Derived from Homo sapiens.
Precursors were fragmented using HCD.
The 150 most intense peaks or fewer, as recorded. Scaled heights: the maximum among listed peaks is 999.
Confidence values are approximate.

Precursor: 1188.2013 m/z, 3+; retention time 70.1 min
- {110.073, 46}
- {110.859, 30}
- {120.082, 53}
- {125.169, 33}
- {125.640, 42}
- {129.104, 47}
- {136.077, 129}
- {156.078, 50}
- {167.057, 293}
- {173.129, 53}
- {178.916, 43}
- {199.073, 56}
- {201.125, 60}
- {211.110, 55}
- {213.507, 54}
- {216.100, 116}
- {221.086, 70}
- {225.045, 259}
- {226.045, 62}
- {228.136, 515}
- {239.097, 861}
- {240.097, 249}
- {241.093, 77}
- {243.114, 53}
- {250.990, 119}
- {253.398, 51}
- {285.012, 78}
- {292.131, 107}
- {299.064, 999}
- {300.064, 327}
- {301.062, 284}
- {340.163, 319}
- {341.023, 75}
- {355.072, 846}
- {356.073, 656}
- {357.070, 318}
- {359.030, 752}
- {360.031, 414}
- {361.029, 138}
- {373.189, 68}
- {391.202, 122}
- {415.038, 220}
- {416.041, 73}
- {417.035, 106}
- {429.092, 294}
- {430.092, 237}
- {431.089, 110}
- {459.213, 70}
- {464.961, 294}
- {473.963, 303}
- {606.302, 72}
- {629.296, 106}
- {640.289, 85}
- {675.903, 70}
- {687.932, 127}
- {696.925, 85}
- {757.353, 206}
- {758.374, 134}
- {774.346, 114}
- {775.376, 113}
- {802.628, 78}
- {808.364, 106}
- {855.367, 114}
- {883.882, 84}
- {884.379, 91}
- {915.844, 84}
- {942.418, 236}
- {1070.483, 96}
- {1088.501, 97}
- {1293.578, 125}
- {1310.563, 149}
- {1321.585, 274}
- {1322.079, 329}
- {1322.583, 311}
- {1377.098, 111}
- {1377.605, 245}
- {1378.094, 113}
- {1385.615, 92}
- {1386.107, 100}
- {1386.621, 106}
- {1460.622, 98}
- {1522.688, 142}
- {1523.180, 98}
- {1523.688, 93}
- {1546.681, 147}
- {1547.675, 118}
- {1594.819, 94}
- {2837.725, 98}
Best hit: LNYQSSVQGSSQSQSTLGYSSSSQQSSQYHPSH isolated at M+1 (70%) or LNYQ[Deamidated]SSVQGSSQSQSTLGYSSSSQQSSQYHPSH (10%) or LNYQSSVQ[Deamidated]GSSQSQSTLGYSSSSQQSSQYHPSH (5%)
From protein: Cyclin-dependent kinase 19 (CDK19, Q9BWU1); Location: 465-497; Protein's organism: Homo sapiens
What each peak is (top candidate): y1 at 156.078 | y2 at 243.114 | y3 at 340.163 | y5 at 640.289 | y8 at 942.418 | y9 at 1070.483 | y14 at 1546.681 | y16^2 at 883.882 | y25^2 at 1321.585 | y26^2 at 1385.615 | b2 at 228.136 | b3 at 391.202 | b5 at 606.302 | y4-18 at 459.213 | y26-17^2 at 1377.098 | b2-17 at 211.110 | b3-18 at 373.189 | b7-17 at 775.376 | imm H at 110.073 | imm Y at 136.077 | y16^2 13C at 884.379 | y25^2 13C at 1322.079 | y25^2 13C2 at 1322.583 | y26-17^2 13C at 1377.605 | y26^2 13C at 1386.107 | y26^2 13C2 at 1386.621 | y14 13C at 1547.675